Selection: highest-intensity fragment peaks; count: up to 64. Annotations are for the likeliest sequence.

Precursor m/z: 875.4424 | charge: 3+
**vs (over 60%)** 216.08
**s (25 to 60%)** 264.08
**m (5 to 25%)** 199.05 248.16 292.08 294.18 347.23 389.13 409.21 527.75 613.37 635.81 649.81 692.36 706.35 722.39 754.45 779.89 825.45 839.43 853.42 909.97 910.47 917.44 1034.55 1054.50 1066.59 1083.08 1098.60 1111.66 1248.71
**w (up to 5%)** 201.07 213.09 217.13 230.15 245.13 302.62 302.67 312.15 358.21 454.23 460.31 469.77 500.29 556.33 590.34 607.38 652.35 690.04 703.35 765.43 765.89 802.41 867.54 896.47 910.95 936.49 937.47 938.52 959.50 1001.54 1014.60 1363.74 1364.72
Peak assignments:
m/z 248.16: y2
m/z 347.23: y3
m/z 460.31: y4
m/z 607.38: y5
m/z 754.45: y6
m/z 867.54: y7
m/z 1014.60: y8
m/z 1111.66: y9
m/z 556.33: y9++
m/z 1248.71: y10
m/z 1363.74: y11
m/z 936.49: y15++
m/z 1034.55: y17++
m/z 1083.08: y18++
m/z 292.08: b2
m/z 389.13: b3
m/z 230.15: y2-H2O
m/z 264.08: a2
m/z 294.18: int. PPV
m/z 312.15: int. PVD
m/z 358.21: int. PFI
m/z 409.21: int. PPVD
m/z 652.35: int. PFIFF
m/z 703.35: int. PPVDFF
m/z 765.43: int. PFIFFI
Matches: {"C(cam)MPAPPVDFFVDHPFIFFIVTK": 0.99}
Molecular formula: C129H182N26O29S2 | Monoisotopic mass: 2623.3007 Da | Precursor mass error: +1.8 ppm | Explained intensity: 37% | Cleavages seen: 15 of 21 | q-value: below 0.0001 | Precursor neutral mass: 2623.305 Da | Order not shown by the fragments: C1-M2, P6-V7, D8-V11, T21-K22

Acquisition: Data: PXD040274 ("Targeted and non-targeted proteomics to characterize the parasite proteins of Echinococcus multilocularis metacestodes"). Taxon: Echinococcus multilocularis. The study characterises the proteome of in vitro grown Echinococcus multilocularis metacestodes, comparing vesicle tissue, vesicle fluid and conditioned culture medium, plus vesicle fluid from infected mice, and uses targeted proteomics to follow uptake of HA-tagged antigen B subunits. Experimental condition: material: metacestode vesicle tissue; method: nanoLC C18, Q Exactive, data-dependent label-free. Digestion was done with trypsin. The method of fragmentation was HCD.